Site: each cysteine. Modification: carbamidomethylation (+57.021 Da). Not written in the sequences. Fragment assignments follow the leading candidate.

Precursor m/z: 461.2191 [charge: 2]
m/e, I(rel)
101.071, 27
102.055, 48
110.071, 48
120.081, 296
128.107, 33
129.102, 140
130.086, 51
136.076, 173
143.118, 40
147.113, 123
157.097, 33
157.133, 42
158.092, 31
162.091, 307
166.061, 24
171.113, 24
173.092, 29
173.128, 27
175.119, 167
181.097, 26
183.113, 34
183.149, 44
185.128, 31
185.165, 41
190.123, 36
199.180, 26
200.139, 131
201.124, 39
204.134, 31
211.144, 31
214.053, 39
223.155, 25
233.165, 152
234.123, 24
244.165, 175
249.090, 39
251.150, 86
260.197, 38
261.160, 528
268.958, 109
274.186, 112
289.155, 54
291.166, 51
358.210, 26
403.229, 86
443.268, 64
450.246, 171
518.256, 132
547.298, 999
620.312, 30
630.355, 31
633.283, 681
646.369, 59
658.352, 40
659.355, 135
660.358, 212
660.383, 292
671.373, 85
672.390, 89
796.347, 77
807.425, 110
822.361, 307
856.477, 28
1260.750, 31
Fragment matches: y5 (633.283); a2 (261.160); imm Y (136.076); y1 (175.119); y4 (518.256); y2 (274.186); y3 (403.229); y6 (796.347); b2 (289.155); imm E (102.055); y1-NH3 (158.092)
Leading candidate: [+26.0157]-VYDDEVR
Assignment confidence: leaning, 80%
Next best: none
Precursor neutral mass: 920.424 Da

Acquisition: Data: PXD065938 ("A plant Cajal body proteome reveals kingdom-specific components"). The biological source of the sample is Nicotiana benthamiana. The sample: material: leaf nuclear fractions and isolated Cajal bodies; extract: fluorescence-activated sorted nuclei and particles, crosslink reversed; method: label-free, Orbitrap Exploris 480, top20 HCD; pooled peak list. The proteins were cleaved with trypsin. Charge deconvolution was applied to those fragments whose charge was readable.